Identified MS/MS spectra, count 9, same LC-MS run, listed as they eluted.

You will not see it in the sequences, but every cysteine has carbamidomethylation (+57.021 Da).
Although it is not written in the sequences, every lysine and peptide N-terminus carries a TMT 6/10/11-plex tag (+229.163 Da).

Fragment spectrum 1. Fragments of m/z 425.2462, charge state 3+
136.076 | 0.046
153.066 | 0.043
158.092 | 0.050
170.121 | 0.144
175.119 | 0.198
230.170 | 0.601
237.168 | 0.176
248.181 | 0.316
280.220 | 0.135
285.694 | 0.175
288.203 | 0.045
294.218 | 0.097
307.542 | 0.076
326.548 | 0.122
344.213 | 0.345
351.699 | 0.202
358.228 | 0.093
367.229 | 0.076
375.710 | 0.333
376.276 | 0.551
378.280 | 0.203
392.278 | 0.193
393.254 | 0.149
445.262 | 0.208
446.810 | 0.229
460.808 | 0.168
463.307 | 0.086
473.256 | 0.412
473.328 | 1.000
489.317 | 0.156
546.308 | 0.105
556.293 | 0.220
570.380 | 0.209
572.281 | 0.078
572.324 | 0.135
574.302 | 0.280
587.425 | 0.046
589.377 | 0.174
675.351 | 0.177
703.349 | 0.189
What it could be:
#1 NETEPPK selected as M+1 (prob. 99%)
Bonds covered: 6 of 6 | From protein: Ribosome quality control complex subunit NEMF (NEMF, O60524) | Residues: 433-439 | Order not shown by the fragments: none
Fragment annotation:
y1 376.276
y2 473.328
y2²⁺ 237.168
y3 570.380
y3²⁺ 285.694
b1 344.213
b2 473.256
b3 574.302
b4 703.349
b3-H2O 556.293
a2 445.262
a3 546.308
a4 675.351
whole tag 230.170

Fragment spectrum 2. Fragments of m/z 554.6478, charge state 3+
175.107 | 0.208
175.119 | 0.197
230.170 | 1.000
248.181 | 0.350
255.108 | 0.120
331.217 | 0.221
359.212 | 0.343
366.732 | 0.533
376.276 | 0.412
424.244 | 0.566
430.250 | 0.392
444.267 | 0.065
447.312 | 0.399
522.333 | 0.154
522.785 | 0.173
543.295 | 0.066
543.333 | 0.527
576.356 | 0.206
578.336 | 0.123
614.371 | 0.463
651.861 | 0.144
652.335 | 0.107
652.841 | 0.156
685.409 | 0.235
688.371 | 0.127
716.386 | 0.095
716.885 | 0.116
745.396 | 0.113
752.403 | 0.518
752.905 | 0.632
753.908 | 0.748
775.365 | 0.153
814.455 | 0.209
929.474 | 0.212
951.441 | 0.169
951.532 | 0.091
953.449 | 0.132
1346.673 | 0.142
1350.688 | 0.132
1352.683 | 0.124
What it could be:
#1 EALAAEDREAK selected as M+1 (prob. 99%)
Bonds covered: 10 of 10 | From protein: Thyroid receptor-interacting protein 11 (TRIP11, Q15643) | Residues: 1598-1608 | Order not shown by the fragments: none
Fragment annotation:
y1 376.276
y2 447.312
y3 576.356
y4²⁺ 366.732
y5²⁺ 424.244
y10²⁺ 651.861
b1 359.212
b2 430.250
b3 543.333
b4 614.371
b5 685.409
b6 814.455
b7 929.474
b8²⁺ 543.295
a1 331.217
whole tag 230.170

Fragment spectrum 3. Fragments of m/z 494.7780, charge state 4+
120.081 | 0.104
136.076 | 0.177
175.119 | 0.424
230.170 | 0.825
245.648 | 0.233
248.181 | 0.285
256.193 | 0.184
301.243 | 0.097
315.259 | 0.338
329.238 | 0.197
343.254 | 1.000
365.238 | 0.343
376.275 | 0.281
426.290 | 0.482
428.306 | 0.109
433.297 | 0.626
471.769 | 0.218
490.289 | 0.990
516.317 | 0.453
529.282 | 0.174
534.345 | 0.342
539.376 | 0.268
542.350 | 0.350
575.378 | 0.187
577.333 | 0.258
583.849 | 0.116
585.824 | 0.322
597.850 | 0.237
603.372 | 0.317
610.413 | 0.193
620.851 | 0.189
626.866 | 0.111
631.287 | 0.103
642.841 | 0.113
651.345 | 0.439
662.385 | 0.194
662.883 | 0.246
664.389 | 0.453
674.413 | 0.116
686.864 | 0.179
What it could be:
#1 IM[Oxidation]IAMLDRDHTGK selected as M+1 (prob. 99%)
Bonds covered: 10 of 12 | From protein: Grancalcin (GCA, P28676) | Residues: 96-108 | Order not shown by the fragments: R8-H10
Fragment annotation:
y1 376.275
y2 433.297
y3 534.345
y6²⁺ 471.769
y7²⁺ 529.282
y8²⁺ 585.824
y9²⁺ 651.345
y10²⁺ 686.864
b1 343.254
b2 490.289
b3 603.372
b4 674.413
b2-CH4SO 426.290
b3-CH4SO 539.376
b4-CH4SO 610.413
a1 315.259
a3 575.378
whole tag 230.170

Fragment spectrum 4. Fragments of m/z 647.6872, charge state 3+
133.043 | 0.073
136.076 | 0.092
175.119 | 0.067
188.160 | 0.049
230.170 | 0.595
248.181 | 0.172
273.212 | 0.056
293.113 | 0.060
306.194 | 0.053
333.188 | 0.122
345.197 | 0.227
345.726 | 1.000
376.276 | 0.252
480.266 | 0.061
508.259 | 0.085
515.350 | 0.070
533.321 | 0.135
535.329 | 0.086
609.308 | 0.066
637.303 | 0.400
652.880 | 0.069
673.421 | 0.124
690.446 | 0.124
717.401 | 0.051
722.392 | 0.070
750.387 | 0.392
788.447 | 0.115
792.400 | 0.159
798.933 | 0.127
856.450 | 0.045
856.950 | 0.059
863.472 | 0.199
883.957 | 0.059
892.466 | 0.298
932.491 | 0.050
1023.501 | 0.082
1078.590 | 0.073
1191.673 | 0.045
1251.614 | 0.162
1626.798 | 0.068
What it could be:
#1 DYELLCLDGTRK (prob. 99%)
Precursor error: -2.3 ppm | Bonds covered: 8 of 11 | From protein: Serotransferrin (TF, P02787) | Residues: 577-588 | Order not shown by the fragments: L7-D8, G9-R11
Fragment annotation:
y1 376.276
y4 690.446
y4²⁺ 345.726
y7 1078.590
y8 1191.673
y9²⁺ 652.880
y10²⁺ 717.401
y11²⁺ 798.933
b1 345.197
b2 508.259
b3 637.303
b4 750.387
b5 863.472
b6 1023.501
b8 1251.614
y2-NH3 515.350
y4-NH3 673.421
y5-NH3 788.447
a2 480.266
a3 609.308
a4 722.392
internal YE 293.113
C(cam) immonium 133.043
Y immonium 136.076
whole tag 230.170

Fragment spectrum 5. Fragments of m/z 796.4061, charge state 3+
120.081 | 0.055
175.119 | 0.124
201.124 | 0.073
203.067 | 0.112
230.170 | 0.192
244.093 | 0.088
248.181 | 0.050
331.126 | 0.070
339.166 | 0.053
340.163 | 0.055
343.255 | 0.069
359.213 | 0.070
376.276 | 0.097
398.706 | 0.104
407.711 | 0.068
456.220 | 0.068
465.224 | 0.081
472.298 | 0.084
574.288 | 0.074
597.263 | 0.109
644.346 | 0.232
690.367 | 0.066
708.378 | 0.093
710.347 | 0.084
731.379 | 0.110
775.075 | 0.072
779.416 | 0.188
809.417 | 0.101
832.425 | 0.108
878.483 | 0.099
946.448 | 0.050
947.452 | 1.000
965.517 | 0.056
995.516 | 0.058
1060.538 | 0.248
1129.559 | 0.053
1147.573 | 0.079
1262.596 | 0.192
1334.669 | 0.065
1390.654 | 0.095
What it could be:
#1 EFTTAVSSPGGQSVVLGSYDR selected as M+1 (prob. 99%)
Bonds covered: 11 of 20 | From protein: Intraflagellar transport protein 172 homolog (IFT172, Q9UG01) | Residues: 242-262 | Order not shown by the fragments: F2-T4, P9-Q12, S13-V14, G17-D20
Fragment annotation:
y1 175.119
y5 597.263
y6 710.347
y7 809.417
y9 995.516
y13 1334.669
b1 359.213
b4 708.378
b5 779.416
b6 878.483
b7 965.517
b4-H2O 690.367
internal PGGQ 340.163
F immonium 120.081
whole tag 230.170

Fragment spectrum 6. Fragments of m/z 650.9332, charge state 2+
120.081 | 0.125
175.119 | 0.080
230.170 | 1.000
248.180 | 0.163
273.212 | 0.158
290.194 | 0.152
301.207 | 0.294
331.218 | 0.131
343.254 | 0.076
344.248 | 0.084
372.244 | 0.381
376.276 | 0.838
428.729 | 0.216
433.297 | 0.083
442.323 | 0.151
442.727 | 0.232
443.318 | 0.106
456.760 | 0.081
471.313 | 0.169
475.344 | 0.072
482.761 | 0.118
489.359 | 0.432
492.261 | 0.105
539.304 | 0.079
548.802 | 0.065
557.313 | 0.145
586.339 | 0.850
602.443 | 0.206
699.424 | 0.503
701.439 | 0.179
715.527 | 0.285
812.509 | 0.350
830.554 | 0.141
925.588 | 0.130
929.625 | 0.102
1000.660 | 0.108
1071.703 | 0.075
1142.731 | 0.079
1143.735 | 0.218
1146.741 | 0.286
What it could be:
#1 AAVDLIIK (prob. 99%)
Precursor error: -1.0 ppm | Bonds covered: 7 of 7 | From protein: Fatty acid synthase (FASN, P49327) | Residues: 2399-2406 | Order not shown by the fragments: none
Fragment annotation:
y1 376.276
y2 489.359
y3 602.443
y4 715.527
y5 830.554
y6 929.625
y7 1000.660
b1 301.207
b2 372.244
b3 471.313
b4 586.339
b5 699.424
b6 812.509
b7 925.588
a1 273.212
a2 344.248
a3 443.318
whole tag 230.170

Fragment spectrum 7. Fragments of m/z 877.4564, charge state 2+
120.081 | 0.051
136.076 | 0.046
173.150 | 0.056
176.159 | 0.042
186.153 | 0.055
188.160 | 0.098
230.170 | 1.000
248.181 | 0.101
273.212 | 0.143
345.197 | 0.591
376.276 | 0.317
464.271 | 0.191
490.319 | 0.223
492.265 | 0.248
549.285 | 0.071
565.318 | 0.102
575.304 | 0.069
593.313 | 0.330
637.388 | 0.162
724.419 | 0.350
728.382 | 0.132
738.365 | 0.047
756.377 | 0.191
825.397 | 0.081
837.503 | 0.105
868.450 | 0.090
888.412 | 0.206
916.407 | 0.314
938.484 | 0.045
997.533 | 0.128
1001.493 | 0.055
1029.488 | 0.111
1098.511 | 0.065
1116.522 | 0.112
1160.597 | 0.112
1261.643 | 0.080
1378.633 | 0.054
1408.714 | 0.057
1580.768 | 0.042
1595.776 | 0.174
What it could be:
#1 DFTYCISFNK selected as M+1 (prob. 99%)
Bonds covered: 9 of 9 | From protein: HLA class II histocompatibility antigen, DM beta chain (HLA-DMB, P28068) | Residues: 39-48 | Order not shown by the fragments: none
Fragment annotation:
y1 376.276
y2 490.319
y3 637.388
y4 724.419
y5 837.503
y6 997.533
y7 1160.597
y8 1261.643
y9 1408.714
b1 345.197
b2 492.265
b3 593.313
b4 756.377
b5 916.407
b6 1029.488
b7 1116.522
b3-H2O 575.304
b4-H2O 738.365
b7-H2O 1098.511
a2 464.271
a3 565.318
a4 728.382
a5 888.412
a6 1001.493
F immonium 120.081
Y immonium 136.076
whole tag 230.170

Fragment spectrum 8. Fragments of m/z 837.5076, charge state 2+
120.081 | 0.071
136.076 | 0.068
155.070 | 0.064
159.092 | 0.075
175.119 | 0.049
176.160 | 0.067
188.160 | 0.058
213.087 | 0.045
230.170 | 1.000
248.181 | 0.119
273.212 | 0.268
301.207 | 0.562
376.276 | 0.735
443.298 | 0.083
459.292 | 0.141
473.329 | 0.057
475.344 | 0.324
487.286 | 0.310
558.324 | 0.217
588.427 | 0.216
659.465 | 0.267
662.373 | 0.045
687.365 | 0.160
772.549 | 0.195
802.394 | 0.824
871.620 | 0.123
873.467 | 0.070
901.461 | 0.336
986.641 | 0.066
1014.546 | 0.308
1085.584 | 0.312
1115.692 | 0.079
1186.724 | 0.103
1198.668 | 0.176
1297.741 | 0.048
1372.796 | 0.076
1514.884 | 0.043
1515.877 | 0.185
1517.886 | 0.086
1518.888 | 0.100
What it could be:
#1 AWAEDVLALVK selected as M+1 (prob. 99%)
Bonds covered: 10 of 10 | From protein: 1-phosphatidylinositol 4,5-bisphosphate phosphodiesterase beta-2 (PLCB2, Q00722) | Residues: 125-135 | Order not shown by the fragments: none
Fragment annotation:
y1 376.276
y2 475.344
y3 588.427
y4 659.465
y5 772.549
y6 871.620
y7 986.641
y8 1115.692
y9 1186.724
y10 1372.796
b1 301.207
b2 487.286
b3 558.324
b4 687.365
b5 802.394
b6 901.461
b7 1014.546
b8 1085.584
b9 1198.668
b10 1297.741
a1 273.212
a2 459.292
a6 873.467
W immonium 159.092
whole tag 230.170

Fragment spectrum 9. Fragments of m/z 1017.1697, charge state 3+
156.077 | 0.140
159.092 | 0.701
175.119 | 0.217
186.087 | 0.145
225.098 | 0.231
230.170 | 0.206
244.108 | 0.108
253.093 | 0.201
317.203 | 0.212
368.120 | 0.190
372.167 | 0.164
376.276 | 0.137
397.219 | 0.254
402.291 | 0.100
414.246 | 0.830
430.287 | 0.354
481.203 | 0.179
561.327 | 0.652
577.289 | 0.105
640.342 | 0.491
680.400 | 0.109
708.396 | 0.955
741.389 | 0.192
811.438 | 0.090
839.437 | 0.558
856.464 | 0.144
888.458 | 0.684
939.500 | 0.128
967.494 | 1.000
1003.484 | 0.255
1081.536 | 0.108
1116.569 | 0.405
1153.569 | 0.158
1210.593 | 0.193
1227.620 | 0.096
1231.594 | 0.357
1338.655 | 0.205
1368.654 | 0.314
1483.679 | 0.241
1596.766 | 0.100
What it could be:
#1 SLMFMQWGQLLDHDLDFTPEPAAR selected as M+2 (prob. 99%)
Bonds covered: 20 of 23 | From protein: Myeloperoxidase (MPO, P05164) | Residues: 249-272 | Order not shown by the fragments: P19-E20, P21-A23
Fragment annotation:
y1 175.119
y4 414.246
y6 640.342
y7 741.389
y8 888.458
y9 1003.484
y10 1116.569
y11 1231.594
y12 1368.654
y13 1483.679
y14 1596.766
b1 317.203
b2 430.287
b3 561.327
b4 708.396
b5 839.437
b6 967.494
b7 1153.569
b8 1210.593
b9 1338.655
y4-NH3 397.219
a2 402.291
a4 680.400
a5 811.438
a6 939.500
internal GQ 186.087
internal DH-CO 225.098
internal WG 244.108
internal DH 253.093
internal DHD 368.120
internal QWG 372.167
internal LDHD 481.203
W immonium 159.092
whole tag 230.170

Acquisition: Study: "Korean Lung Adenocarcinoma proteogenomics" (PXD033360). This one is from Homo sapiens. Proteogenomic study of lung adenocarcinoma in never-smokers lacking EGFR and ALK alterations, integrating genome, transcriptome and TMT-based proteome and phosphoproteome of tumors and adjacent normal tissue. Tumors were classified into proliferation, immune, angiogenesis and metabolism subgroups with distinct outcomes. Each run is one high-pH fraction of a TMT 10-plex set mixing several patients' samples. Experimental condition: material: lung tissue; clinical group: never-smoker lung adenocarcinoma without EGFR or ALK alteration; extract: tryptic peptides, high-pH reversed-phase fraction, global proteome; fraction: 10. Digestion protease: trypsin. Fragment spectra were generated by HCD and measured on Q Exactive.